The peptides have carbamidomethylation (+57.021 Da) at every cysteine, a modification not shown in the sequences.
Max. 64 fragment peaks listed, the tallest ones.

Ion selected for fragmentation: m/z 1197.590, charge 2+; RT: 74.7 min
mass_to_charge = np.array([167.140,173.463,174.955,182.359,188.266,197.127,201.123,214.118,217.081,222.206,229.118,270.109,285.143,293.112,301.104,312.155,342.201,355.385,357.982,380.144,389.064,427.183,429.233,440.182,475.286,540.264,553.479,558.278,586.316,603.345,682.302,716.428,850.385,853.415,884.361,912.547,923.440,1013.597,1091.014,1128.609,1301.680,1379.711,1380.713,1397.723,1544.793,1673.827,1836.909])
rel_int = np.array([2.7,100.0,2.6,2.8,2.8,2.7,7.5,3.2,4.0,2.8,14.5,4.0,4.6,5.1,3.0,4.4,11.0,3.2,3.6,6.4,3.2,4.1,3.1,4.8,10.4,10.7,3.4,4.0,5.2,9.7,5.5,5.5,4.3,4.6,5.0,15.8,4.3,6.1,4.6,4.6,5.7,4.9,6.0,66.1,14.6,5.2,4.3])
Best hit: DLLSEYEFPGDDTPVIQGSALK (confidence 99%)
Chemical formula: C107H164N24O38; Monoisotopic mass: 2393.1638 Da; Intensity explained: 57%; Bonds covered: 12 of 21; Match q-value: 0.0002; Order not shown by the fragments: D1-L2, P9-D12, P14-V15, G18-K22
Peak assignments: 197.127 [PV internal], 201.123 [a_2], 217.081 [SE internal], 229.118 [b_2], 270.109 [PGD internal], 293.112 [EY internal], 342.201 [b_3], 380.144 [SEY internal], 429.233 [b_4], 440.182 [YEF internal], 475.286 [y_5], 540.264 [b_5-H2O], 558.278 [b_5], 586.316 [y_6-NH3], 603.345 [y_6], 716.428 [y_7], 850.385 [b_7], 912.547 [y_9], 1013.597 [y_10], 1379.711 [y_14-H2O], 1380.713 [y_14-H2O M+1], 1397.723 [y_14], 1544.793 [y_15], 1673.827 [y_16], 1836.909 [y_17]

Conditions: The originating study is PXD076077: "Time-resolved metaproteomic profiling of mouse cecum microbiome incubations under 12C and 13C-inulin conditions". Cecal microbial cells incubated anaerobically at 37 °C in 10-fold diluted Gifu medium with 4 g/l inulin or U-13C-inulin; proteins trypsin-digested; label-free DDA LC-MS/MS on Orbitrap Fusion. Enzyme: trypsin. Spectra were acquired by HCD fragmentation; the instrument was Orbitrap Fusion.